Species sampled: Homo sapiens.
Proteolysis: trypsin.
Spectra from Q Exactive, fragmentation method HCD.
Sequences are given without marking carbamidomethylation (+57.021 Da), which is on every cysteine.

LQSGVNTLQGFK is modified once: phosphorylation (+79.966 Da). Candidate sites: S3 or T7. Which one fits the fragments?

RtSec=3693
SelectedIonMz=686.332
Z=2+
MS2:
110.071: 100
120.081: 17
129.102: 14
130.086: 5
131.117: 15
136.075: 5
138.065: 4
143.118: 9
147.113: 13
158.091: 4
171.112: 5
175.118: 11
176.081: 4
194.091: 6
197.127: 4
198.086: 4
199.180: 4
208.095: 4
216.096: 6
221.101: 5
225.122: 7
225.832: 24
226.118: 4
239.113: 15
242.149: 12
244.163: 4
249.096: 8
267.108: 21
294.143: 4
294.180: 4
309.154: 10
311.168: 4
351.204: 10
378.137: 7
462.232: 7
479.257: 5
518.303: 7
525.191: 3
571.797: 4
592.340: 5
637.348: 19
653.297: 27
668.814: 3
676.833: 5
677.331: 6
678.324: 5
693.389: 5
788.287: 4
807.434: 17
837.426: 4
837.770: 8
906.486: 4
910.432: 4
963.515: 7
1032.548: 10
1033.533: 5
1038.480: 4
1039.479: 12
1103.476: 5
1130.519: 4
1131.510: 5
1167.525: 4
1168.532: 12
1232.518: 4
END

The evidence from y6 at 693.389, y7 at 807.434 and y9 at 963.515 fits S3 and not T7. S3 carries the modification: LQS[Phospho]GVNTLQGFK.

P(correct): 99%
Fragment annotation: {"147.113": "y1", "294.180": "y2", "351.204": "y3", "479.257": "y4", "592.340": "y5", "693.389": "y6", "807.434": "y7", "906.486": "y8", "963.515": "y9", "1130.519": "y10", "242.149": "b2", "129.102": "y1-H2O", "130.086": "y1-NH3", "462.232": "y4-NH3", "1032.548": "y10-H3PO4", "225.122": "b2-NH3", "311.168": "b3-H3PO4", "637.348": "precursor-H3PO4++", "677.331": "precursor-H2O++", "120.081": "F immonium"}